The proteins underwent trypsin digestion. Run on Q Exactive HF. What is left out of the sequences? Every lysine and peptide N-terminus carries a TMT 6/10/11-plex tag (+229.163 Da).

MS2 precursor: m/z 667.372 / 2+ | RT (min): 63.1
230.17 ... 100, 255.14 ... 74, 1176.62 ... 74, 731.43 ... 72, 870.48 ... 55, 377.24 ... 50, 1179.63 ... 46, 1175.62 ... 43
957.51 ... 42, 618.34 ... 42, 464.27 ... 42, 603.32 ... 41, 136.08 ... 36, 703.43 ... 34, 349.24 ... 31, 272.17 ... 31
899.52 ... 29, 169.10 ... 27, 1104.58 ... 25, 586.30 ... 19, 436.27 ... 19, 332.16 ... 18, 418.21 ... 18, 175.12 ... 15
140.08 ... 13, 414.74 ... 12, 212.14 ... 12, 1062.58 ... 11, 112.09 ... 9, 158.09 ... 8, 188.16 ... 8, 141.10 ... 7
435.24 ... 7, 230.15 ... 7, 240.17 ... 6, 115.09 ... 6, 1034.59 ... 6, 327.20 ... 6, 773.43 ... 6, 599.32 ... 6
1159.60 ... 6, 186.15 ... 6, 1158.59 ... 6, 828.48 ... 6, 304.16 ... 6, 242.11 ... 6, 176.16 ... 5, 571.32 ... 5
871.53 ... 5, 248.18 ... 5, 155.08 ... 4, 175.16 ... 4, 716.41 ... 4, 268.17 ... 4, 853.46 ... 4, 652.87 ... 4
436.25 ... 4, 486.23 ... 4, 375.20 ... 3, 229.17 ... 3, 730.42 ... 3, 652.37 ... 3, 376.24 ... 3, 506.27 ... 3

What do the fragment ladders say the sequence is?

At charge 2+, a precursor m/z of 667.372 gives a neutral mass of 1332.729 Da.

The y ions, taken from the C-terminus, build up from water plus a proton (19.018):
y1 175.12: +156.10 = R
y2 272.17: +97.05 = P
y3 435.24: +163.07 = Y
y4 506.27: +71.03 = A
y5 603.32: +97.05 = P
y6 716.41: +113.09 = L/I
y7 773.43: +57.02 = G
y8 870.48: +97.05 = P
y9 957.51: +87.03 = S
Interval from the last y ion to the full peptide (MH+): 376.23 = F with the terminal +229.16

Reading the b ions from the N-terminus, with a proton (1.007) as the start:
b1 377.24: +376.23 = F with the terminal +229.16
b2 464.27: +87.03 = S
b4 618.34: +154.07 = maybe G + P; order not shown
b5 731.43: +113.09 = L/I
b6 828.48: +97.05 = P
b7 899.52: +71.04 = A
b8 1062.58: +163.06 = Y
Final b -> MH+ less water: 253.15 = maybe P + R; order not shown

matched_peptide = FSPGIPAYPR; calculated_mass = 1332.739 Da. The steps do not tell L from I, so the letters chosen there are not shown by the ladders.

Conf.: 99%
Fragment assignments:
175.12	y1
272.17	y2
435.24	y3
506.27	y4
603.32	y5
716.41	y6
773.43	y7
870.48	y8
957.51	y9
377.24	b1
464.27	b2
618.34	b4
731.43	b5
828.48	b6
899.52	b7
1062.58	b8
158.09	y1-NH3
255.14	y2-NH3
418.21	y3-NH3
586.30	y5-NH3
853.46	y8-NH3
349.24	a1
436.27	a2
703.43	a5
1034.59	a8
141.10	internal-PA-CO
155.08	internal-PG
169.10	internal-PA
242.11	internal-SPG
268.17	internal-PGI
332.16	internal-PAY
436.25	internal-PGIPA
599.32	internal-PGIPAY
112.09	imm(R-NH3)
136.08	imm(Y)
230.17	whole tag